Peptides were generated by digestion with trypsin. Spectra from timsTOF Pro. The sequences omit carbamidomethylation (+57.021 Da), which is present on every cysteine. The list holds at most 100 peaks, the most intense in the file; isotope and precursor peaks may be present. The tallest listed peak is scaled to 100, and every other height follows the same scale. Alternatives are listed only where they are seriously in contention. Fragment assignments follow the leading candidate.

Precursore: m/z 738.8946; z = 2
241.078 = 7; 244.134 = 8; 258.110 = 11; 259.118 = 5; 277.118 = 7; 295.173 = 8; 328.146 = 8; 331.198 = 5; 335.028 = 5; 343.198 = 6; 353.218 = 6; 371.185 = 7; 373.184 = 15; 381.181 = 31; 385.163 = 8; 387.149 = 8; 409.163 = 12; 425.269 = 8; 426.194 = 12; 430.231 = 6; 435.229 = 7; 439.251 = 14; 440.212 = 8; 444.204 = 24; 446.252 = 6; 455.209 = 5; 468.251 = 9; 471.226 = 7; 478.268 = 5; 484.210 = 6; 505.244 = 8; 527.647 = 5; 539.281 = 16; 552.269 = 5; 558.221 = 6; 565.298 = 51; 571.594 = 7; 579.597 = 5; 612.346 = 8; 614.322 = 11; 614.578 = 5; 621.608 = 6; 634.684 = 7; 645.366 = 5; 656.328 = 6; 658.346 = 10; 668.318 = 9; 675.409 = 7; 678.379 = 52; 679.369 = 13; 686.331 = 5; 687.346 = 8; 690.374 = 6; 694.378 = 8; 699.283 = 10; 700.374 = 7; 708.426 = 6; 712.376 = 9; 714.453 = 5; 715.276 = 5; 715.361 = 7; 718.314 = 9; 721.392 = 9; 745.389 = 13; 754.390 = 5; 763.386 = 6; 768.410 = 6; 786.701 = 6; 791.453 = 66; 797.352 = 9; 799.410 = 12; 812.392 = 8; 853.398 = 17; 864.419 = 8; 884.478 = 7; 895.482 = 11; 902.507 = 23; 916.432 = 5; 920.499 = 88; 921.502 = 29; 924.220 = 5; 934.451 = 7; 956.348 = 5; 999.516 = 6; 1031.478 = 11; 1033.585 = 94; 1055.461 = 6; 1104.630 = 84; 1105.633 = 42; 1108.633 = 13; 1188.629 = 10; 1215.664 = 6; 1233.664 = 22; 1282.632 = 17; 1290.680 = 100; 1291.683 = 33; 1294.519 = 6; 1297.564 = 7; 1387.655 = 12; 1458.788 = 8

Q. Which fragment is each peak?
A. y3 +SPK at 331.198; y4 +F at 478.268; y5 +S at 565.298; y6 +L at 678.379; y7 +I at 791.453; y8 +E at 920.499; y9 +L at 1033.585; y10 +A at 1104.630; y11 +E at 1233.664; y12 +G at 1290.680; b3 +SVG at 244.134; b5 +EA at 444.204; b7 +LE at 686.331; b8 +I at 799.410; b10 +LS at 999.516; y8-H2O at 902.507; y11-H2O at 1215.664; b5-H2O at 426.194; b6-H2O at 539.281; b7-H2O at 668.318; y8 isotope at 921.502; y10 isotope at 1105.633; y12 isotope at 1291.683

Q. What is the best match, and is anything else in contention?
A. SVGEALEILSFSPK [99%]

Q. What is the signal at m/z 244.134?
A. m/z 244.134 is due to b3, that is, the first 3 residues (SVG), charge 1+.

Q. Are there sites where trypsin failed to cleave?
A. Missed cleavages: none.

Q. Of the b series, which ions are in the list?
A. b3, b5, b7, b8 and b10.